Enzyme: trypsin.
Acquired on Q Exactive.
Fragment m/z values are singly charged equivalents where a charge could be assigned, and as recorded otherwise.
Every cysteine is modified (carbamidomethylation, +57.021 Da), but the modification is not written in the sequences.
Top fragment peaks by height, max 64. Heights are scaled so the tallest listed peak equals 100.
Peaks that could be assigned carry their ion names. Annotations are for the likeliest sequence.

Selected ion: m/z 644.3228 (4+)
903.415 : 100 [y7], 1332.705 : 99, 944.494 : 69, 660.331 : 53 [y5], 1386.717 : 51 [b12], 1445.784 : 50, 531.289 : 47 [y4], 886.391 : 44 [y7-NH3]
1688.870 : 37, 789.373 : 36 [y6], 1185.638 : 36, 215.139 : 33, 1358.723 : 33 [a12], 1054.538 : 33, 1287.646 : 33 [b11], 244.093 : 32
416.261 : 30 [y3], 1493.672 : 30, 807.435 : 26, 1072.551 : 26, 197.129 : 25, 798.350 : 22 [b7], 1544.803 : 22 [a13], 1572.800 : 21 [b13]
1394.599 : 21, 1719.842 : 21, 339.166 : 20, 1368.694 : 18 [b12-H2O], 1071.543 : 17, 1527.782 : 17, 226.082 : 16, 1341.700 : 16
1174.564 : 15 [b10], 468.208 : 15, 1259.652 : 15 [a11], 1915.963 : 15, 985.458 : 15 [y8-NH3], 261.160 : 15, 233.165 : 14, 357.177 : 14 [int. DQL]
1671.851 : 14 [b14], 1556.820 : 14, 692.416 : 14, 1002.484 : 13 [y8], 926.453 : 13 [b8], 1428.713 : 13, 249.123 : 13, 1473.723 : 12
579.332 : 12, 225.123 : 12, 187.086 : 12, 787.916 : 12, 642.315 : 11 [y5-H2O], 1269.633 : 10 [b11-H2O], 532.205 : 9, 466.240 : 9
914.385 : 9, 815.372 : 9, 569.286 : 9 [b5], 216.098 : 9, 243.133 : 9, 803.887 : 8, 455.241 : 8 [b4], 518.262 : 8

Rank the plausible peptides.
GIFHNNDKTFLVWVNEEDQLR
Posterior probability: 0.99

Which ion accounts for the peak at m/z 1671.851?
Peak m/z 1671.851 -> b14: the first 14 residues (GIFHNNDKTFLVWV), charge 1+.